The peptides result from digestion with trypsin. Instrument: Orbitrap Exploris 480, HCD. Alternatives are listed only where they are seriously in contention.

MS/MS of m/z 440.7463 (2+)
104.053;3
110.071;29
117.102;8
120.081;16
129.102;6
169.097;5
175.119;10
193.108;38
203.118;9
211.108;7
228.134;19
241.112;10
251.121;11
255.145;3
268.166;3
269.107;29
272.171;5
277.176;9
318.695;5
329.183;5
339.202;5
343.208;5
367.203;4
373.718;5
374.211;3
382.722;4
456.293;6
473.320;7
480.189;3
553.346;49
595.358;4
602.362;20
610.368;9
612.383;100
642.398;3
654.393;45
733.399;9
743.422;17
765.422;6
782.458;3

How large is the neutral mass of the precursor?
Mass (neutral) 879.478 Da, computed as (m/z − 1.00728) × 2.

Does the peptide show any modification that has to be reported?
No reportable modification.

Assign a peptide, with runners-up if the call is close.
HMPQLVR 90%

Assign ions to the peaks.
104.053 [immonium M] | 110.071 [immonium H] | 175.119 [y1+] | 241.112 [a2+] | 269.107 [b2+] | 339.202 [int. PQL] | 595.358 [y5-NH3+] | 612.383 [y5+] | 743.422 [y6+]
Probably co-isolated: VQTPLAPR, 2+, precursor 441.26. Ions: 228.134 [b2+] | 272.171 [y2+] | 329.183 [b3+] | 343.208 [y3+] | 456.293 [y4+] | 553.346 [y5+] | 654.393 [y6+]